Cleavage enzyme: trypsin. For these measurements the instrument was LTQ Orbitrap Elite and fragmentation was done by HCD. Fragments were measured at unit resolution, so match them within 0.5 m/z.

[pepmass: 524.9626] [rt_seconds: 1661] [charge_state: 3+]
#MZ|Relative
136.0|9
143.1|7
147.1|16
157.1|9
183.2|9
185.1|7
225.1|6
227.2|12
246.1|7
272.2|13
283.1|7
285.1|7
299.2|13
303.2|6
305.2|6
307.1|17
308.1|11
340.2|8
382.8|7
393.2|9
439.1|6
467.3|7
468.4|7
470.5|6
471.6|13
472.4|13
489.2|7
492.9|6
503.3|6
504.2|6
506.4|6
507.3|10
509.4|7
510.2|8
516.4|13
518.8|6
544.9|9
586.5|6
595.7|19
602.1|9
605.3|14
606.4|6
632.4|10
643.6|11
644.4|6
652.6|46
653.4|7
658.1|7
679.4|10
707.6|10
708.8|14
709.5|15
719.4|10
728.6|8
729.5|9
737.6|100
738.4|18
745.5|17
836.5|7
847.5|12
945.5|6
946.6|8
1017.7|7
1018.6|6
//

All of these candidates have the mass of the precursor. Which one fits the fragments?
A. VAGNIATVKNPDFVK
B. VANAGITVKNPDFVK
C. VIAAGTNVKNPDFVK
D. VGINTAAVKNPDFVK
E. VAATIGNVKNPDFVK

Result: D, VGINTAAVKNPDFVK. The number of matched b and y ions is 9 for A, 10 for B, 9 for C, 16 for D and 9 for E.

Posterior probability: 99%
What each peak is: y1 (147.1) | y2 (246.1) | y3 (393.2) | y5 (605.3) | y5^2+ (303.2) | y6 (719.4) | y7 (847.5) | y8 (946.6) | y9 (1017.7) | y9^2+ (509.4) | y10^2+ (544.9) | y11^2+ (595.7) | y12^2+ (652.6) | y13^2+ (708.8) | y14^2+ (737.6) | b2 (157.1) | y12-H2O^2+ (643.6) | b7-H2O^2+ (305.2) | b9-H2O (836.5) | y5 13C (606.4)